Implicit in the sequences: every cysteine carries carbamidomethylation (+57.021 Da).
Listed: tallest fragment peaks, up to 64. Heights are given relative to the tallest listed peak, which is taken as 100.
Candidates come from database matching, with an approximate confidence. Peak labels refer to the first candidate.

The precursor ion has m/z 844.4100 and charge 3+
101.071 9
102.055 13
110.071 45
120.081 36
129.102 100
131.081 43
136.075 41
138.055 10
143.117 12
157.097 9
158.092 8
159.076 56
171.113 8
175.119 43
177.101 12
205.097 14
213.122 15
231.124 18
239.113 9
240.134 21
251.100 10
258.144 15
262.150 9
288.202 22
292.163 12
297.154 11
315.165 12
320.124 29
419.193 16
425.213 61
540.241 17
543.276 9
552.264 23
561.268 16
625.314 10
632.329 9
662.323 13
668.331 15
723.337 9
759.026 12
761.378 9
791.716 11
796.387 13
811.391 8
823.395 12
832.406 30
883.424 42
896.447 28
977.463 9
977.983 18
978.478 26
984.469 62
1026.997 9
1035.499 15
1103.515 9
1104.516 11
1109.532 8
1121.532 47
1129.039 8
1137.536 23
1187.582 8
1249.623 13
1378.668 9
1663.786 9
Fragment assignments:
imm. Q	101.071
imm. E	102.055
imm. H	110.071
imm. F	120.081
int. VG-CO	129.102
a2	131.081
imm. Y	136.075
int. AV-CO	143.117
int. VG	157.097
y1-NH3	158.092
b2	159.076
int. AV	171.113
y1	175.119
int. GF-CO	177.101
int. GF	205.097
int. HT	239.113
b3-H2O	240.134
int. YS	251.100
b3	258.144
y2	262.150
int. YK	292.163
b4-H2O	297.154
b4	315.165
int. GFD	320.124
int. VGFD	419.193
y3	425.213
y4	540.241
y9-H2O^2	552.264
y9^2	561.268
y10^2	625.314
y5	668.331
y20^3	791.716
y6	796.387
y14-H2O^2	823.395
y14^2	832.406
y7	883.424
y15^2	896.447
y16^2	977.983
y16^2+i	978.478
y8	984.469
y17^2	1035.499
y9-H2O	1103.515
y9-NH3	1104.516
y9	1121.532
y19-NH3^2	1129.039
y19^2	1137.536
y10	1249.623
y11	1378.668
y14	1663.786
Hits:
- SAVGFDYKGEVEKHTSQKDYSR	99%
PTMs: none | Error: -0.3 ppm | Cleavages seen: 18 of 21 | Organism: Homo sapiens

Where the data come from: Sample: Homo sapiens. Experimental condition: material: peripheral blood mononuclear cells; treatment: inflammatory stimulation; extract: nuclear proteins; method: Q Exactive LC-MS/MS. Digested with trypsin. Fragmentation by HCD.